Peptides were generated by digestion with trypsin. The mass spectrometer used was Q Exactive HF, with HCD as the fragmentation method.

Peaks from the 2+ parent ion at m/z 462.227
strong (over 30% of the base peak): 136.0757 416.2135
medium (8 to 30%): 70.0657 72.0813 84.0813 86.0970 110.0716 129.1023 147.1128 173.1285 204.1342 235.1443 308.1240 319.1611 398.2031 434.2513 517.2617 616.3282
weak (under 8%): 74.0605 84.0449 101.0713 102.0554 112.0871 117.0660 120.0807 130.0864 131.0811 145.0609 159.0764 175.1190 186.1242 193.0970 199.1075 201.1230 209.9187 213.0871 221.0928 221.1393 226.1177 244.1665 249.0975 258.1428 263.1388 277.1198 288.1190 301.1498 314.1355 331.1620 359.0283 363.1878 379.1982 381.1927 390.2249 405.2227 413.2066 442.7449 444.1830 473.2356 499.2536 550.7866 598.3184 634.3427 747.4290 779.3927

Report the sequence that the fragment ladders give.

Taking the precursor at m/z 462.227 with its charge of 2+, we get a neutral mass of 922.439 Da.

y ladder as read from the C-terminus, with water plus a proton (19.018) as the base:
y1 147.1128: +128.0950 = K
y2 204.1342: +57.0214 = G
y3 319.1611: +115.0269 = a gap consistent with D
y4 416.2135: +97.0524 = P
y5 517.2617: +101.0482 = T
y6 616.3282: +99.0665 = V
y7 779.3927: +163.0645 = Y
From the end of the y ladder to the whole peptide (MH+): 144.05 = tentatively G + S, order unknown

b ions in order from the N-terminus, measured from a proton (1.007):
b2 145.0609: +144.0536 = tentatively G + S, order unknown
b3 308.1240: +163.0631 = Y

That gives {144.0536}YVTP{115.0269}GK; these steps do not settle the rest.

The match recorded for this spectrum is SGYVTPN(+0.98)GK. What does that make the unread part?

SG accounts for the 144.0536 gap (calc. 144.053).
N(+0.98) accounts for the 115.0269 gap (calc. 115.027).
Whole peptide: calculated 922.440 Da, measured 922.439.

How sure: near certain, 99%
Identified fragments: 147.1128 -> y1 | 204.1342 -> y2 | 319.1611 -> y3 | 416.2135 -> y4 | 517.2617 -> y5 | 616.3282 -> y6 | 779.3927 -> y7 | 145.0609 -> b2 | 308.1240 -> b3 | 129.1023 -> y1-H2O | 130.0864 -> y1-NH3 | 186.1242 -> y2-H2O | 301.1498 -> y3-H2O | 398.2031 -> y4-H2O | 499.2536 -> y5-H2O | 598.3184 -> y6-H2O | 381.1927 -> y7-H2O++ | 117.0660 -> a2 | 173.1285 -> internal-VT-CO | 193.0970 -> internal-GY-CO | 199.1075 -> internal-TP | 201.1230 -> internal-VT | 213.0871 -> internal-PN(+0.98) | 221.0928 -> internal-GY | 235.1443 -> internal-YV-CO | 263.1388 -> internal-YV | 314.1355 -> internal-TPN(+0.98) | 70.0657 -> immonium P | 72.0813 -> immonium V | 74.0605 -> immonium T | 84.0813 -> immonium K-NH3 | 136.0757 -> immonium Y